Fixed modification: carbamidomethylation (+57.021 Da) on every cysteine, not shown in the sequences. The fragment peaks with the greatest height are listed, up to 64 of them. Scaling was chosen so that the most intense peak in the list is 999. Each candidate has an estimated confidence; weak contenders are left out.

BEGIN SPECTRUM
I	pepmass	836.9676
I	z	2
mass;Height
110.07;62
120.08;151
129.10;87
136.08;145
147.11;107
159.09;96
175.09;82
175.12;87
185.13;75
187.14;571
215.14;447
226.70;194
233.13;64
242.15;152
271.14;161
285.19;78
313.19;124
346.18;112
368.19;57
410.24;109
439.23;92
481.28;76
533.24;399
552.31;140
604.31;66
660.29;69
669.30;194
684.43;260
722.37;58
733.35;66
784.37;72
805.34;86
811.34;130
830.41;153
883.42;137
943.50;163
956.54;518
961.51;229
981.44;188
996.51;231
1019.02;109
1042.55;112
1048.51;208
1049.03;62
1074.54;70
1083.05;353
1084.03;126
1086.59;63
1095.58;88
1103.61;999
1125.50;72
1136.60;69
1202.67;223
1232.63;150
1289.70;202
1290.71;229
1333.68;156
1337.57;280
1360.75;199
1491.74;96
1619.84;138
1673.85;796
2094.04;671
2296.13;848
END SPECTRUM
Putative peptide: IAGAASVFGNTPLDVIK - 0.99
Mods: none
Molecular formula: C76H125N19O23
Calculated mass: 1671.9196 Da
Error: +0.6 ppm
Matched intensity: 30%
Backbone bonds with an ion: 9 of 16
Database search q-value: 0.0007
From protein: Tricarboxylate transport protein, mitochondrial (SLC25A1, P53007)
Location: 229-245
Order taken from the database: I1-A2, G9-T11, P12-I16
Interpreted peaks:
1103.61 y10+
956.54 y9+
684.43 y6+
1290.71 y12+ M+1
1202.67 y11+
1289.70 y12+
1360.75 y13+
271.14 internal AGAA
242.15 b3+
120.08 immonium F
552.31 y10++
313.19 b4+
147.11 y1+
129.10 y1-H2O+
285.19 a4+
185.13 b2+
1086.59 y10-NH3+

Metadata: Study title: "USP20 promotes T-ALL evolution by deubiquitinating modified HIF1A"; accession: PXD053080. The biological source of the sample is Homo sapiens. Proteolysis: trypsin. The experiment used Orbitrap Exploris 480 as its mass spectrometer. Fragments with a clear isotope pattern were recalculated as singly charged ions.